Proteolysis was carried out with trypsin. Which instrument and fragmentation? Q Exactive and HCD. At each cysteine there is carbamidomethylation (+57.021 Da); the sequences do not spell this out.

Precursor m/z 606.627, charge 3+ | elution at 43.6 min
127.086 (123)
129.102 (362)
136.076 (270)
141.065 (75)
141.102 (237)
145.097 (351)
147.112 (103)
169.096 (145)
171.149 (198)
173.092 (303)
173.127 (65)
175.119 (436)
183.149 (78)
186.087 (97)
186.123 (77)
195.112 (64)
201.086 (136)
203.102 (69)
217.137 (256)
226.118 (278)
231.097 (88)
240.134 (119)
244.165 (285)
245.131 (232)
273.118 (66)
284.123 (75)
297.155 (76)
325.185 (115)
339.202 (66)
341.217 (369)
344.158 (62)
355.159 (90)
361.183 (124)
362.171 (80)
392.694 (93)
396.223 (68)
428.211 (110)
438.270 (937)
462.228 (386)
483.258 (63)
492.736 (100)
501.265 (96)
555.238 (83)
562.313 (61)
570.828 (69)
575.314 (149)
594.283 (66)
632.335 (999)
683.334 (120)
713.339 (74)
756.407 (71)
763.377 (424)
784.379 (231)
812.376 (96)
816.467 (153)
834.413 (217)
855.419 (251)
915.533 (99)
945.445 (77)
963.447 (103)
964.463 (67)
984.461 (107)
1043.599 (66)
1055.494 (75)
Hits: {"TAEKAPDAAEAMGITADR": "firm, 99%"}
Elemental formula: C74H124N22O29S
Monoisotopic mass: 1816.8625 Da
Matched intensity: 51%
Bonds covered: 12 of 17
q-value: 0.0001
Observed mass: 1816.859 Da
Labelled peaks: y1 (175.119), y3 (361.183), y4 (462.228), y5 (575.314), y6 (632.335), y7 (763.377), y8 (834.413), y9 (963.447), b2 (173.092), b5 (501.265), b7 (713.339), b8 (784.379), b8++ (392.694), b9 (855.419), b9++ (428.211), b10 (984.461), b10++ (492.736), b11 (1055.494), y2-NH3 (273.118), y3-NH3 (344.158), y9-H2O (945.445), b3-H2O (284.123), b5-H2O (483.258), a2 (145.097), int AP-CO (141.102), int AP (169.096), int AE (201.086), int APDA (355.159), int PDAAEA (555.238)